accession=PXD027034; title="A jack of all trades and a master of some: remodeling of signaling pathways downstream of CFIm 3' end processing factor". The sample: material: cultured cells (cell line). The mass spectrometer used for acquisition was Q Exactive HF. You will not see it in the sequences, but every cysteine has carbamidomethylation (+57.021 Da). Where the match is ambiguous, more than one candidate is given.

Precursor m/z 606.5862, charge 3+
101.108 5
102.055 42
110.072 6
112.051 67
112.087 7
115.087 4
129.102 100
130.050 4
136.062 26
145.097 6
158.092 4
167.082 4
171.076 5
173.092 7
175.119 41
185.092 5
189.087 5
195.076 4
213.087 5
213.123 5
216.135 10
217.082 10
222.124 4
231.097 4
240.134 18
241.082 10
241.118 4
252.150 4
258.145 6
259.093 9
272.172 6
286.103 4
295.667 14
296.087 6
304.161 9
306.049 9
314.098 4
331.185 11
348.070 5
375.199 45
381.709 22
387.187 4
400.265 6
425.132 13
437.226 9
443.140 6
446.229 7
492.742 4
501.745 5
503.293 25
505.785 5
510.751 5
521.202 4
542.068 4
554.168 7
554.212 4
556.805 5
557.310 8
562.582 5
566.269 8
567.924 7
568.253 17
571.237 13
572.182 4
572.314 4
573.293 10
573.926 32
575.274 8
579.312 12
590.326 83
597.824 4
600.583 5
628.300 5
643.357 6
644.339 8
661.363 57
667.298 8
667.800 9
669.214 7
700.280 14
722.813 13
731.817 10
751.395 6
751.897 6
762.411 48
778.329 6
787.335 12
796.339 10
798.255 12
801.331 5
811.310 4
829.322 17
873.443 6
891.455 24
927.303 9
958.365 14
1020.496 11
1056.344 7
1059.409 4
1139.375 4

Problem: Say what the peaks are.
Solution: 175.119 -> y1 | 304.161 -> y2 | 375.199 -> y3 | 503.293 -> y4 | 252.150 -> y4++ | 590.326 -> y5 | 295.667 -> y5++ | 661.363 -> y6 | 331.185 -> y6++ | 762.411 -> y7 | 381.709 -> y7++ | 891.455 -> y8 | 446.229 -> y8++ | 1020.496 -> y9 | 510.751 -> y9++ | 575.274 -> y10++ | 258.145 -> b2 | 387.187 -> b3 | 669.214 -> b5 | 798.255 -> b6 | 927.303 -> b7 | 1056.344 -> b8 | 158.092 -> y1-NH3 | 572.314 -> y5-H2O | 643.357 -> y6-H2O | 644.339 -> y6-NH3 | 873.443 -> y8-H2O | 437.226 -> y8-H2O++ | 501.745 -> y9-H2O++ | 566.269 -> y10-H2O++ | 667.298 -> y12-H3PO4++ | 731.817 -> y13-H3PO4++ | 796.339 -> y14-H3PO4++ | 240.134 -> b2-H2O | 241.118 -> b2-NH3 | 185.092 -> b3-H2O++ | 571.237 -> b5-H3PO4 | 700.280 -> b6-H3PO4 | 829.322 -> b7-H3PO4 | 958.365 -> b8-H3PO4 | 1059.409 -> b9-H3PO4 | 1139.375 -> b9-H2O | 101.108 -> a1 | 573.926 -> p-H3PO4+++ | 600.583 -> p-H2O+++ | 145.097 -> int TA-CO | 173.092 -> int TA | 213.087 -> int ET-H2O | 216.135 -> int SK | 231.097 -> int ET | 241.082 -> int EE-H2O | 259.093 -> int EE | 102.055 -> imm(E) | 112.087 -> imm(R-NH3) | 667.800 -> y12-H3PO4++ M+1

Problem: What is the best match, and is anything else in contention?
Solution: KEES[+79.9663]DEEETASKAER (confidence 99%)

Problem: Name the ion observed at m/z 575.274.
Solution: The ion observed at m/z 575.274 is y10++. It represents the last 10 residues (EEETASKAER), charge 2+.

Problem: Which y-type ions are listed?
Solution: y1, y2, y3, y4, y5, y6, y7, y8, y9 and y10.